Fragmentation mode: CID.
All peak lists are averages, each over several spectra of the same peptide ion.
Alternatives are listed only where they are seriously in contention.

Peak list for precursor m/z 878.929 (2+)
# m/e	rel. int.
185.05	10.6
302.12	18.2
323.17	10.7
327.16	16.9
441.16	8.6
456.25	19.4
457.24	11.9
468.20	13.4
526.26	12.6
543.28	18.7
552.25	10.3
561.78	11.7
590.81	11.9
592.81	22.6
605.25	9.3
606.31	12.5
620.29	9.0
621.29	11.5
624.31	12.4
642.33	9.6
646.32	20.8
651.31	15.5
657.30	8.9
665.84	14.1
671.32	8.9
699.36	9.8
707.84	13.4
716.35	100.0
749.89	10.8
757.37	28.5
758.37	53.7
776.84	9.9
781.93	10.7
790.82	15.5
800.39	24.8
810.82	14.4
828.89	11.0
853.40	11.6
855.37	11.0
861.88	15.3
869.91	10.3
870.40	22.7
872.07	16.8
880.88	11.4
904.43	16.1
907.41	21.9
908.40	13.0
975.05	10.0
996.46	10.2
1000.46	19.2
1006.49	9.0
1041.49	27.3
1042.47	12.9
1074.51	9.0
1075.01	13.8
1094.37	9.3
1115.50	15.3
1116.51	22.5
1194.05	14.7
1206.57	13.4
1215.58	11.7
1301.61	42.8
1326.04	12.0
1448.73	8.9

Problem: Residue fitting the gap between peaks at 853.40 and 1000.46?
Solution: Here the gap is 147.06, a match for phenylalanine (F) with its residue mass of 147.07.

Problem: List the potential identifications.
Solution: NEVLSVDFHPSDIER
Estimated confidence: near certain, 99%
Alternative assignments: none

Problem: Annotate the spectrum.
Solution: 716.35 -> y6, 853.40 -> y7, 1000.46 -> y8, 1115.50 -> y9, 1301.61 -> y11, 651.31 -> y11++, 707.84 -> y12++, 456.25 -> b4, 543.28 -> b5, 642.33 -> b6, 757.37 -> b7, 904.43 -> b8, 1041.49 -> b9, 699.36 -> y12-NH3++, 526.26 -> b5-NH3, 624.31 -> b6-H2O, 869.91 -> precursor-H2O++, 870.40 -> precursor-NH3++, 457.24 -> b4 iso1

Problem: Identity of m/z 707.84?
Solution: m/z 707.84 corresponds to y12++, i.e. the last 12 residues (LSVDFHPSDIER), charge 2+.

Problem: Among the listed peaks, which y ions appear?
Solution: y6, y7, y8, y9, y11 and y12.

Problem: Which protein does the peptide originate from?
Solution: Polycomb group protein FIE2 (FIE2, Q8VZY6), residues 180 to 194.

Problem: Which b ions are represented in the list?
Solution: b4, b5, b6, b7, b8 and b9.